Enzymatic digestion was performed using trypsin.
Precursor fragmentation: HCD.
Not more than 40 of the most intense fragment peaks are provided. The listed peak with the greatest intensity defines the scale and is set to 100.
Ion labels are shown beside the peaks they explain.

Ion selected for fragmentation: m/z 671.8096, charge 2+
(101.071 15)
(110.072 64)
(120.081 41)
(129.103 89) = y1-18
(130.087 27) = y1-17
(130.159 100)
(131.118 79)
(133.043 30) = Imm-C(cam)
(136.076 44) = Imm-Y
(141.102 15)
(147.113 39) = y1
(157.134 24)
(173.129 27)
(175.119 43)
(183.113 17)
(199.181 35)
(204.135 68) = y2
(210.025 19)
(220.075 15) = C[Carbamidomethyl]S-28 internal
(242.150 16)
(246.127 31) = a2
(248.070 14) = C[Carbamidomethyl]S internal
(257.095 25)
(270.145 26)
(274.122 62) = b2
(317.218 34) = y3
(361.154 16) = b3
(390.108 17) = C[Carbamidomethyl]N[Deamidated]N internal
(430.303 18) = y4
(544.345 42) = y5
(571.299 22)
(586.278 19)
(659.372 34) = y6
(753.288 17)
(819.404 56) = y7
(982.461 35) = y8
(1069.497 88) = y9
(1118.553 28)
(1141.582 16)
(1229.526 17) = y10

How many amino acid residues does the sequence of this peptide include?
A total of 11 residues.

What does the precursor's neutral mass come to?
1341.605 Da, calculated as (m/z − 1.00728) × 2.

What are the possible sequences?
#1 IC[Carbamidomethyl]SYC[Carbamidomethyl]N[Deamidated]NILGK [0.90]
#2 IC[Carbamidomethyl]SYC[Carbamidomethyl]NN[Deamidated]ILGK [0.05]
Positional isomers that this scan does not fully resolve.

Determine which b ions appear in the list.
b2 and b3.